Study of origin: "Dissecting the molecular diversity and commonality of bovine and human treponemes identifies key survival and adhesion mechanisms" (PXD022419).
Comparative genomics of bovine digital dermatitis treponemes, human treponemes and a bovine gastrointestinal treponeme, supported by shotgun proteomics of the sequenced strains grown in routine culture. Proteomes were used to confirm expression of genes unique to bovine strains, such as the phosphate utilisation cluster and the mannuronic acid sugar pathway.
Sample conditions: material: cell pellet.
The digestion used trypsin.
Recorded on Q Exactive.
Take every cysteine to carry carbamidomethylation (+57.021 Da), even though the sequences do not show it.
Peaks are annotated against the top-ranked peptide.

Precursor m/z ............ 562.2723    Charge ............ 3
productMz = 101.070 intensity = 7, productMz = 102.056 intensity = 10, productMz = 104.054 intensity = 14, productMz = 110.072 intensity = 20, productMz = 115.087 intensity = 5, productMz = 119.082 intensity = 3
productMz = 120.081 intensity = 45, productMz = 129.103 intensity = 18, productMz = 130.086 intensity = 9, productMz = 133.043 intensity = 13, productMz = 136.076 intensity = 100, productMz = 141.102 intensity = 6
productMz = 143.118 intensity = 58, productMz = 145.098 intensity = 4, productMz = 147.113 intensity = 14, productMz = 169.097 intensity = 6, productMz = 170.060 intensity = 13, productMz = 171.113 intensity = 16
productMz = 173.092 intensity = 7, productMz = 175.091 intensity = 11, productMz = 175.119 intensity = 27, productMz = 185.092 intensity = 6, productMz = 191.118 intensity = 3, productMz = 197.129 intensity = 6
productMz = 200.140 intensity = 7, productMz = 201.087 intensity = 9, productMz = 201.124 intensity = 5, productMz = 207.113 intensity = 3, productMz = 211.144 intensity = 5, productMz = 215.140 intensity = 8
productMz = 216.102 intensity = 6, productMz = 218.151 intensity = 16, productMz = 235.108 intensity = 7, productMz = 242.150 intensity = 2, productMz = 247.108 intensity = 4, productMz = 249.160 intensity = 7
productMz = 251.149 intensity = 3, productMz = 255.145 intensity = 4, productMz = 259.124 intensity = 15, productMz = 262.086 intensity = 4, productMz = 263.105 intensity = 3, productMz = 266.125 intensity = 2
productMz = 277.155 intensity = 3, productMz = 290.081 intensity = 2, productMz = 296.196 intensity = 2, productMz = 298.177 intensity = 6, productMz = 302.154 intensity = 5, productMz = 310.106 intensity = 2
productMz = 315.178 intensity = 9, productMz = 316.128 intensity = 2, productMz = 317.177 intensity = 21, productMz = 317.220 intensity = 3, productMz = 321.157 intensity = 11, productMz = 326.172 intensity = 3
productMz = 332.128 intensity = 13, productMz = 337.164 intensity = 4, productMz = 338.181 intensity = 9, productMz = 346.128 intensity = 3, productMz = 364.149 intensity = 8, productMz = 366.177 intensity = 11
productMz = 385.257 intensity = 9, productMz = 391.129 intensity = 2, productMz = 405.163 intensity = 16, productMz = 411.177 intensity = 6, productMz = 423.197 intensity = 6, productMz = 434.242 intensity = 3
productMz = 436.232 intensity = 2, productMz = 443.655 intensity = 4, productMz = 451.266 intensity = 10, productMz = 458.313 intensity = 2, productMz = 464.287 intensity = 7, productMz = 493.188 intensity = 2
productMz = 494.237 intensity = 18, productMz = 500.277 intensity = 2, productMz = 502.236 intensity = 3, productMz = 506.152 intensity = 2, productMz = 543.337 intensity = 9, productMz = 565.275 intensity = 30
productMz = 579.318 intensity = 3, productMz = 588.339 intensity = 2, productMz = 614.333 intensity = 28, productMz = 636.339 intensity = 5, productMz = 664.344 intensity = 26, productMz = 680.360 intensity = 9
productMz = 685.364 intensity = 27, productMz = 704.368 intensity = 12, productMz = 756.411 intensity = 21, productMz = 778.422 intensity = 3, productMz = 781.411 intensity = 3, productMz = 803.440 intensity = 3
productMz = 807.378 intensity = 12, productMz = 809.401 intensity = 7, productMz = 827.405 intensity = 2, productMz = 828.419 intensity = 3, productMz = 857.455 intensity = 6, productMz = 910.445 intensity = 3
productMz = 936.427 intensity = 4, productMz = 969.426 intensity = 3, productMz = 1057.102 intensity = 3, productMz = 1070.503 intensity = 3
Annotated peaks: 102.056 = E immonium | 104.054 = M immonium | 120.081 = F immonium | 129.103 = y1-H2O | 130.086 = y1-NH3 | 133.043 = C(cam) immonium | 143.118 = a2 | 147.113 = y1 | 171.113 = b2 | 200.140 = y2-H2O | 201.124 = y2-NH3 | 218.151 = y2 | 302.154 = b3 | 317.220 = y3 | 332.128 = int(MAE) | 346.128 = int(ETD) | 364.149 = int(TDF) | 391.129 = int(TCE) | 464.287 = y4 | 502.236 = b5 | 579.318 = y5 | 680.360 = y6 | 807.378 = y14++ | 809.401 = y7 | 969.426 = y8 | 1070.503 = y9
Top hit: AVMAELTCETDFVAK - high, 99%
Cleavages seen: 13 of 14; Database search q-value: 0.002; From protein: Elongation factor Ts (tsf, A0AA87TEG1); Location: 70-84; Measured neutral mass: 1683.795 Da
Likely also present: DLHGAAVYTAAYLYR [z=3] - 175.119 = y1 | 338.181 = y2 | 366.177 = b3 | 423.197 = b4 | 451.266 = y3 | 494.237 = b5 | 565.275 = b6 | 614.333 = y4 | 664.344 = b7 | 685.364 = y5 | 756.411 = y6 | 827.405 = b8 | 857.455 = y7